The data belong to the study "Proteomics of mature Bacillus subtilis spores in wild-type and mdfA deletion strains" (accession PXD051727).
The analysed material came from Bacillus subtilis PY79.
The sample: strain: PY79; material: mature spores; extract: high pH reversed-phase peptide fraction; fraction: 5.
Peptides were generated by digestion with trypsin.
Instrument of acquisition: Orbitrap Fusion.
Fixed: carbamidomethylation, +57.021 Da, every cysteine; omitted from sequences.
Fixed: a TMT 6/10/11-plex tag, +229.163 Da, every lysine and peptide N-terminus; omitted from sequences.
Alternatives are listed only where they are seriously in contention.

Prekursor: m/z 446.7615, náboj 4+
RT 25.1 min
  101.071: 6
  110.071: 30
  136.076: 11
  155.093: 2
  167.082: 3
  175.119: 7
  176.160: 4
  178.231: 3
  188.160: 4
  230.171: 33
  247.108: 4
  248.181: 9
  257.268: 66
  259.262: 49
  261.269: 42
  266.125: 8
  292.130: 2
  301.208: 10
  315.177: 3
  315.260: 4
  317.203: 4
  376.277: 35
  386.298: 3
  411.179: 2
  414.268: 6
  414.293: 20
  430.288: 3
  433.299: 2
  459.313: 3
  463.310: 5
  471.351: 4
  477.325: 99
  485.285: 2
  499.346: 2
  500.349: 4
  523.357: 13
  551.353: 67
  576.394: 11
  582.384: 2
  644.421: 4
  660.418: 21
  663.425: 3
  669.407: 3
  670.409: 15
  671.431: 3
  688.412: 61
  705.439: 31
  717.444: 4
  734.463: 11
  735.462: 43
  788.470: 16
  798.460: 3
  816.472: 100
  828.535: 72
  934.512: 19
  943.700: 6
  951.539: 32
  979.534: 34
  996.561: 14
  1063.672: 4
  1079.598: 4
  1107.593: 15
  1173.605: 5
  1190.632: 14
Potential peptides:
  ALHHQYQTVTK: high, 99%
Modifications: only the fixed ones; Matched intensity: 58%; Bonds covered: 10 of 10; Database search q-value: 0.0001; From protein: Putative teichuronic acid biosynthesis glycosyltransferase TuaC (tuaC, O32272); Protein positions: 376-386; Measured neutral mass: 1783.017 Da; Residues the ladder does not order: none
Matched peaks: 376.277 y1 | 477.325 y2 | 576.394 y3 | 301.208 b1 | 414.293 b2 | 551.353 b3 | 688.412 b4 | 816.472 b5 | 979.534 b6 | 1107.593 b7 | 459.313 y2-H2O | 660.418 y4-NH3 | 788.470 y5-NH3 | 951.539 y6-NH3 | 1079.598 y7-NH3 | 798.460 b5-H2O | 1190.632 b8-H2O | 386.298 a2 | 523.357 a3 | 266.125 HQ internal | 292.130 QY internal | 101.071 immonium Q | 110.071 immonium H | 136.076 immonium Y | 230.171 cleaved tag